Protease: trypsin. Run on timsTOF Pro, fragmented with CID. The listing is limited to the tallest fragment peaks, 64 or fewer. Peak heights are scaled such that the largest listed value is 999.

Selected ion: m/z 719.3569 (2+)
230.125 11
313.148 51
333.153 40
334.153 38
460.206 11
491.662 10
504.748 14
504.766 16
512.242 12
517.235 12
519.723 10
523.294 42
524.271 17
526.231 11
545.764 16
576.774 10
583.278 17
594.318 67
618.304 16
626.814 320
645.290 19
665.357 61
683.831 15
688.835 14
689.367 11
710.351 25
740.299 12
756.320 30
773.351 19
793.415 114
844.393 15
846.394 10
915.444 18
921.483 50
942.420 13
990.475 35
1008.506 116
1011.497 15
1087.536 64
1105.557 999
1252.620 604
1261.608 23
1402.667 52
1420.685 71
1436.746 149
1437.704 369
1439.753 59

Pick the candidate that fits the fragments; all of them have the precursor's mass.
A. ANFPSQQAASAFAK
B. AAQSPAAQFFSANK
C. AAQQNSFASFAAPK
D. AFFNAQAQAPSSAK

A = ANFPSQQAASAFAK.

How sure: 99%
Peak annotations: internal PSQ = 313.148; b3 = 333.153; y10++ = 504.748; internal PSQQA = 512.242; b5 = 517.235; internal PSQQAA = 583.278; y6 = 594.318; y12-NH3++ = 618.304; y12++ = 626.814; b6 = 645.290; y7 = 665.357; y13++ = 683.831; prec-H2O++ = 710.351; b7-NH3 = 756.320; b7 = 773.351; y8 = 793.415; b8 = 844.393; y9 = 921.483; y10-H2O = 990.475; y10 = 1008.506; y11-H2O = 1087.536; y11 = 1105.557; y12 = 1252.620; prec = 1437.704